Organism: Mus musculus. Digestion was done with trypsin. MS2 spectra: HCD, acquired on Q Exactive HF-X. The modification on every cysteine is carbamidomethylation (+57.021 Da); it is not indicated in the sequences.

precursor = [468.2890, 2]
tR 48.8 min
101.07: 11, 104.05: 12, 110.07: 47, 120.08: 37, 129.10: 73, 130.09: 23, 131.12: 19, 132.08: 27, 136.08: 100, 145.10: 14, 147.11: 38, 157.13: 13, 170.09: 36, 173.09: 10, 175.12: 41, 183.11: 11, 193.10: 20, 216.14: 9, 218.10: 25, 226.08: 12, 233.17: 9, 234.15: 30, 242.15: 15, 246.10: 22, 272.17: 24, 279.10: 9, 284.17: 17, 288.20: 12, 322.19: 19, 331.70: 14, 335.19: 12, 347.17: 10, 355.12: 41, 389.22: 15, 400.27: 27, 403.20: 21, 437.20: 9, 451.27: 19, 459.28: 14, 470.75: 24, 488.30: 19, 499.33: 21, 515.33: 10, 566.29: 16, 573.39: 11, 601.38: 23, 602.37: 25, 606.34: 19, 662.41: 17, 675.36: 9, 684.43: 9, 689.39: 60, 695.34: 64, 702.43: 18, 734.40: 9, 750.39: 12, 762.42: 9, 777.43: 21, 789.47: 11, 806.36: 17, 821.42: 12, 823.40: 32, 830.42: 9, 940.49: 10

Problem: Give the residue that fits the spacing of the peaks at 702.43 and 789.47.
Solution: Measured gap 87.04 versus residue mass 87.03: a match to serine (S).

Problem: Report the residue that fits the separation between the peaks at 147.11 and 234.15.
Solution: Here the gap is 87.04, a match for serine (S) with its residue mass of 87.03.

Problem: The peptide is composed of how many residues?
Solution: 8 amino acid residues.

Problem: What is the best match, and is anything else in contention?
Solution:
  RALFLTSK (98%)

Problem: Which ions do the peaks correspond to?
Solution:
147.11: y1
234.15: y2
335.19: y3
488.30: b4
601.38: b5
702.43: b6
789.47: b7
129.10: y1-H2O
130.09: y1-NH3
216.14: y2-H2O
684.43: b6-H2O
573.39: a5
459.28: precursor-H2O^2
120.08: imm. F
Further peaks fit a co-eluting peptide: NQGYYDYVKPR/3 at m/z 468.23, with y1 175.12, y2 272.17, y3 400.27, y4 499.33, y6 777.43, y7 940.49